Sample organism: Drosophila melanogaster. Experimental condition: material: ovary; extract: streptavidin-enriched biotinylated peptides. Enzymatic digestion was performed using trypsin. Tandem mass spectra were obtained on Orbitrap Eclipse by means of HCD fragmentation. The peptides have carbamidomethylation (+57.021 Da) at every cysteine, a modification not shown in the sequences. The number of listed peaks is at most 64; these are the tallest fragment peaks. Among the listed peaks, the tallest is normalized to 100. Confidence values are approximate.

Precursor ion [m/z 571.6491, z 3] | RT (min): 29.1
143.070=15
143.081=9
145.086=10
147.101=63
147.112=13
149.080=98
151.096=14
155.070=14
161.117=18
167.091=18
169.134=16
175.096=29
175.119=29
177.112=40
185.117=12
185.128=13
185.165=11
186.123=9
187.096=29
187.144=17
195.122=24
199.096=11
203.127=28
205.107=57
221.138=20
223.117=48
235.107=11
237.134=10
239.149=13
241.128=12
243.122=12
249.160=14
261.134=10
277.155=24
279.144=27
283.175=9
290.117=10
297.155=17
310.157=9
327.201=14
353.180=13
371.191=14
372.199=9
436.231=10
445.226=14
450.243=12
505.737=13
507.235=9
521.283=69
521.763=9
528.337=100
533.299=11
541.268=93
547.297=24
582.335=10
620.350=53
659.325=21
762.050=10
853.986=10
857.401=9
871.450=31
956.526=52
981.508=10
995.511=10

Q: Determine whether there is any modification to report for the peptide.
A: Nope.

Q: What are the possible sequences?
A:
* TNRPLFLGGHVAFQR: 0.99

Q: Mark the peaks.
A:
mz,ion
175.12,y1 +R
450.24,y3 +FQ
521.28,y4 +A
620.35,y5 +V
871.45,y8 +GGH
436.23,y8(2+)
372.20,b3 +TNR
582.34,b5 +PL
956.53,b9
547.30,b10(2+) +H

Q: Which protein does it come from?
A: Laminin subunit alpha (LanA, Q00174), residues 3655 to 3669; it is shared, with other genes numbering 1.

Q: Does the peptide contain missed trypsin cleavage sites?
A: None were missed.

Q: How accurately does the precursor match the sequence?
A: Expected m/z 571.6496; deviation -0.9 ppm.